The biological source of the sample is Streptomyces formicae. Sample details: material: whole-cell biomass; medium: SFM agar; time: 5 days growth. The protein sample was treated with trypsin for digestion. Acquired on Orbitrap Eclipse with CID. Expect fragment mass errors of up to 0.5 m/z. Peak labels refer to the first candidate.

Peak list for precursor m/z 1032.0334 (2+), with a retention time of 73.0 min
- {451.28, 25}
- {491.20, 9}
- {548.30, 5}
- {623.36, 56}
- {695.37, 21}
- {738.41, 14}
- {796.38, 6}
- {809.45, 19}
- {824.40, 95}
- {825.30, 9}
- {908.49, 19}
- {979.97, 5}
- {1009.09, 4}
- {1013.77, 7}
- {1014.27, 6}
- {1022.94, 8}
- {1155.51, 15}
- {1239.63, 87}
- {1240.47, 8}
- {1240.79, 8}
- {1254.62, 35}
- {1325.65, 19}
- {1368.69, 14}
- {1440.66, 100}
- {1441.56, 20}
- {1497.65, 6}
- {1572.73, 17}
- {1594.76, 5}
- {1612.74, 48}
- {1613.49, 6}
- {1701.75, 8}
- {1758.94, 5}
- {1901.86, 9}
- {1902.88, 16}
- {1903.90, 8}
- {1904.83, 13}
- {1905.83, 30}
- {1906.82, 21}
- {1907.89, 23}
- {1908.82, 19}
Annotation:
451.28 → y1
623.36 → y3
738.41 → y4
809.45 → y5
908.49 → y6
1239.63 → y9
1368.69 → y10
1572.73 → y12
1701.75 → y13
491.20 → b2
695.37 → b4
824.40 → b5
1155.51 → b8
1254.62 → b9
1325.65 → b10
1440.66 → b11
1612.74 → b13
1594.76 → b13-18
796.38 → a5
1022.94 → prec-18^2
825.30 → b5+i
1240.47 → y9+i
1441.56 → b11+i
Assignment: [+304.2071]-GEGFEPSFVADGDK[+304.2071] (confidence 99%)
Mods: a TMTpro tag on the N-terminus and a TMTpro tag on K14
Elemental formula: C80[13C]14H141N17[15N]4O30
Precursor error: +0.9 ppm
Intensity explained: 78%
Bond coverage: 9 of 13
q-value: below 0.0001